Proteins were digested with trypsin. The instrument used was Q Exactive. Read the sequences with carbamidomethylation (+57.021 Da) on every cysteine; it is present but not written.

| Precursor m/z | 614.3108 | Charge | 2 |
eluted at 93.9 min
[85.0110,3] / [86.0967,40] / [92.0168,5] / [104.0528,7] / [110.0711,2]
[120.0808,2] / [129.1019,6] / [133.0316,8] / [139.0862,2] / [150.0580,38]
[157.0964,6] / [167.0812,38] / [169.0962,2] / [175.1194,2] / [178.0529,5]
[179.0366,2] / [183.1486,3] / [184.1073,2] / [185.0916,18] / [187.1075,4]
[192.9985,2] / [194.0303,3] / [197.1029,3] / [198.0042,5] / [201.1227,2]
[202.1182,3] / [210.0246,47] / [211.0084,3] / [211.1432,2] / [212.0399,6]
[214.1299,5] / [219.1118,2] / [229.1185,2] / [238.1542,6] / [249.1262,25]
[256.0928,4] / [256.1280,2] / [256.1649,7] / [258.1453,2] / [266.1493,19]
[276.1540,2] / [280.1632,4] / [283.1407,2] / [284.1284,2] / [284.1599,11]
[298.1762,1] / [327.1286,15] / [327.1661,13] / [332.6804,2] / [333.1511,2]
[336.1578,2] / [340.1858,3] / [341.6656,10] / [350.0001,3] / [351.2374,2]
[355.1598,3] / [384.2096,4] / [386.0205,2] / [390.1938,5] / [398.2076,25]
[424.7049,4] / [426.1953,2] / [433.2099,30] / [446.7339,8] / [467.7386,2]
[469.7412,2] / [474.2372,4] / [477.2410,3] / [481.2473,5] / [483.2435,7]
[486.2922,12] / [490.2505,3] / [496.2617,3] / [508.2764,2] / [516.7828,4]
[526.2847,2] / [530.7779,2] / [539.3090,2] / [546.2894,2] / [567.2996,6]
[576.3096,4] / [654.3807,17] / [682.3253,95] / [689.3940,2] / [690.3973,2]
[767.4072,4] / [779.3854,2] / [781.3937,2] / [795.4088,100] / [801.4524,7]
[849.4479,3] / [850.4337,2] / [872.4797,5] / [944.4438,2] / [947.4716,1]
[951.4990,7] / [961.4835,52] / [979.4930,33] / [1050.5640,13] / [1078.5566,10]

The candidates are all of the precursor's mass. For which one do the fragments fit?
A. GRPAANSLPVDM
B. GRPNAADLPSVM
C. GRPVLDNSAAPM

B. The number of matched b and y ions is 6 for A, 16 for B and 3 for C.

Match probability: 99%
Explained peaks: b8 at 795.4088; b7 at 682.3253; b10-H2O at 961.4835; L/I immonium at 86.0967; int. PS-H2O at 167.0812; y1 at 150.0580; b10 at 979.4930; y4 at 433.2099; y2 at 249.1262; b8++ at 398.2076; int. PSV-H2O at 266.1493; int. PS at 185.0916; a11 at 1050.5640; int. PSV at 284.1599; b7++ at 341.6656; b11 at 1078.5566; b9++ at 446.7339; a10 at 951.4990; M immonium at 104.0528; int. PS-CO at 157.0964; b6 at 567.2996; b10-H2O++ at 481.2473; b2 at 214.1299; int. LPS-H2O at 280.1632; int. SV at 187.1075; b2-NH3 at 197.1029; b10++ at 490.2505; b5 at 496.2617; int. LP-CO at 183.1486; y5 at 546.2894; b11-H2O++ at 530.7779; int. PNA at 283.1407; int. LP at 211.1432; y3 at 336.1578; int. DL-CO at 201.1227; int. SV-H2O at 169.0962; b7-NH3++ at 333.1511; int. DL at 229.1185; int. LPS at 298.1762